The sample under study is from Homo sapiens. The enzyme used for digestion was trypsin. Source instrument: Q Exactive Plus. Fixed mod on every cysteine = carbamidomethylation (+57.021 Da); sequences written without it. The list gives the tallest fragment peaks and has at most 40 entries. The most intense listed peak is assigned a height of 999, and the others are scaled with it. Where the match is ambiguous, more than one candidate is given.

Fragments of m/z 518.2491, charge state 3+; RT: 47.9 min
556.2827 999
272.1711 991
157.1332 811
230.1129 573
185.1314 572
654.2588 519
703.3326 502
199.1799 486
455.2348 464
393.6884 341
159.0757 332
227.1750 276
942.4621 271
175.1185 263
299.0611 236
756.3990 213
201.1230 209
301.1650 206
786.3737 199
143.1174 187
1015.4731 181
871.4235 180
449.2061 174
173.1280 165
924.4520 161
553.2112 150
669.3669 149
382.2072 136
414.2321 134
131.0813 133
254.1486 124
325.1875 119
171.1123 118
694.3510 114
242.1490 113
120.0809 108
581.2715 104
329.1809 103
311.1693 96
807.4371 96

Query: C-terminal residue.
That is arginine (R).

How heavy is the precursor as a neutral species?
The value is 1551.725 Da, the product of (m/z − 1.00728) and 3.

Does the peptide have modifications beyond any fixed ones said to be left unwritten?
Yes, report phosphorylation on S13.

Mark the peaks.
175.1185 [y1 +R], 272.1711 [y2 +P], 553.2112 [y4 +NS[+79.9663]], 654.2588 [y5 +T], 414.2321 [b5], 455.2348 [y4-H3PO4], 556.2827 [y5-H3PO4], 669.3669 [y6-H3PO4], 756.3990 [y7-H3PO4], 871.4235 [y8-H3PO4], 942.4621 [y9-H3PO4], 254.1486 [b3-H2O], 325.1875 [b4-H2O], 157.1332 [a2], 131.0813 [internal SA-CO], 143.1174 [internal AV-CO], 159.0757 [internal SA], 171.1123 [internal AV], 173.1280 [internal LS-CO], 201.1230 [internal LS], 230.1129 [internal SAA], 242.1490 [internal AAV], 311.1693 [internal LTN-H2O], 329.1809 [internal LTN]

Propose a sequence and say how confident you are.
ALSAAVADSLTNS[+79.9663]PR (99%)

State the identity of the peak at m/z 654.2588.
Assignment for m/z 654.2588: y5, i.e. the last 5 residues (TNSPR), charge 1+.

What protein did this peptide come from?
Genetic suppressor element 1 (GSE1, Q14687), residues 897 to 911.